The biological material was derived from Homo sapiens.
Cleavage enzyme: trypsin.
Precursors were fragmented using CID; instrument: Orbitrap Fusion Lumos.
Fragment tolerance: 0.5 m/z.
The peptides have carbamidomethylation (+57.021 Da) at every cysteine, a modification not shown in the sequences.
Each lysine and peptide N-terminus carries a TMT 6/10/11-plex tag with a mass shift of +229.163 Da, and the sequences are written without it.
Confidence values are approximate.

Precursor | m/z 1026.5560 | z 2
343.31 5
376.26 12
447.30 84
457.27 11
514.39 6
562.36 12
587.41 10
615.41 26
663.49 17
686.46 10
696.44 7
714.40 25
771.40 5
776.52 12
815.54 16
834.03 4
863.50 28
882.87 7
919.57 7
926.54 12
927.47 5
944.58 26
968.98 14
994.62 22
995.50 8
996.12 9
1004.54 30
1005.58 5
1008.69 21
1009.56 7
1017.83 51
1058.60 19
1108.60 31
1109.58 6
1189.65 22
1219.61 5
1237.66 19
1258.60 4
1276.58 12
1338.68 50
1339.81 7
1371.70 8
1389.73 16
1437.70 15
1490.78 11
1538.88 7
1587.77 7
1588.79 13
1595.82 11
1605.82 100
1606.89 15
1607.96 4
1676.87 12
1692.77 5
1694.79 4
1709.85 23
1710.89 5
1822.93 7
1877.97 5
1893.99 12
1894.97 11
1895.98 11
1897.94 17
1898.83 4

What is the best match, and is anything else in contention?
INGTVTENMSLTDAK
Reliability: 0.99

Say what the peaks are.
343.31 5 b(1)
376.26 12 y(1)
447.30 84 y(2)
457.27 11 b(2)
514.39 6 b(3)
562.36 12 y(3)
587.41 10 a(4)
615.41 26 b(4)
663.49 17 y(4)
686.46 10 a(5)
696.44 7 b(5)-H2O
714.40 25 b(5)
771.40 5 ?
776.52 12 y(5)
815.54 16 b(6)
834.03 4 ?
863.50 28 y(6)
882.87 7 ?
919.57 7 ?
926.54 12 b(7)-H2O
927.47 5 ?
944.58 26 b(7)
968.98 14 ?
994.62 22 y(7)
995.50 8 y(7) isotope
996.12 9 ?
1004.54 30 ?
1005.58 5 ?
1008.69 21 ?
1009.56 7 ?
1017.83 51 parent-H2O 2+
1058.60 19 b(8)
1108.60 31 y(8)
1109.58 6 y(8) isotope
1189.65 22 b(9)
1219.61 5 y(9)-H2O
1237.66 19 y(9)
1258.60 4 b(10)-H2O
1276.58 12 b(10)
1338.68 50 y(10)
1339.81 7 y(10) isotope
1371.70 8 b(11)-H2O
1389.73 16 b(11)
1437.70 15 y(11)
1490.78 11 b(12)
1538.88 7 y(12)
1587.77 7 b(13)-H2O
1588.79 13 b(13)-NH3
1595.82 11 y(13)
1605.82 100 b(13)
1606.89 15 b(13) isotope
1607.96 4 ?
1676.87 12 b(14)
1692.77 5 y(14)-NH3
1694.79 4 ?
1709.85 23 y(14)
1710.89 5 y(14) isotope
1822.93 7 ?
1877.97 5 ?
1893.99 12 ?
1894.97 11 ?
1895.98 11 ?
1897.94 17 ?
1898.83 4 ?